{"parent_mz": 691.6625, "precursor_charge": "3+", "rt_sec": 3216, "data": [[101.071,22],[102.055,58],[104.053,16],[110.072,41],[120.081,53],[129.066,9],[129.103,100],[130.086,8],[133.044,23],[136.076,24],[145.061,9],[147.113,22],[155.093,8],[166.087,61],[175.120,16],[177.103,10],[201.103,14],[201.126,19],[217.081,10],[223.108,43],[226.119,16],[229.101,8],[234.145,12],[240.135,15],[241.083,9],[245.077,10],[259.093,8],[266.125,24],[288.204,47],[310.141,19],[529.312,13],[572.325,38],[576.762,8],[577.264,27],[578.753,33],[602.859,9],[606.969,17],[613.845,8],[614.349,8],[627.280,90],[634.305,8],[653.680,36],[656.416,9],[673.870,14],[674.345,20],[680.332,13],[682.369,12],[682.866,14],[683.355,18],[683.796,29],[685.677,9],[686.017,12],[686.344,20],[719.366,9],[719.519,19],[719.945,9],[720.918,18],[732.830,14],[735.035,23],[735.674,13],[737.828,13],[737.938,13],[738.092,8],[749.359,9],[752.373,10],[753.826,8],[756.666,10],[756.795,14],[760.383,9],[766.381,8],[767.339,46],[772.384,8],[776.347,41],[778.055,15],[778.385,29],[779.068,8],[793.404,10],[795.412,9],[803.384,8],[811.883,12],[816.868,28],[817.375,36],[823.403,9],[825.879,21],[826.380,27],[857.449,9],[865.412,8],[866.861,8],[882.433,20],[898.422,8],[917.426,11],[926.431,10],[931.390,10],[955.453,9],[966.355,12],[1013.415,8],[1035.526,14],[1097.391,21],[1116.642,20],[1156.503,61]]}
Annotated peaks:
m/z 166.09: y1
m/z 102.06: immonium E
m/z 120.08: b2-H2O^2
m/z 767.34: b14-H2O^2
m/z 223.11: y2
m/z 110.07: immonium H
m/z 776.35: b14^2
m/z 817.38: b15-NH3^2
m/z 816.87: b15-H2O^2
m/z 826.38: b15^2 isotope
m/z 101.07: immonium Q
m/z 825.88: b15^2
m/z 310.14: y3
m/z 240.14: b2-NH3
m/z 732.83: b13^2
m/z 917.43: b17-NH3^2
Shortlist:
* KQGQHQQQEEEGGSVLSGF | highly likely
Modifications: none
Calculated monoisotopic mass: 2071.9559 Da
Share of listed intensity explained: 28%
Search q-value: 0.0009

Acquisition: Experimental condition: material: tempeh; extract: SDS lysate, S-Trap tryptic peptides. Digestion enzyme: trypsin. Acquisition details: instrument Orbitrap Exploris 480, fragmentation HCD.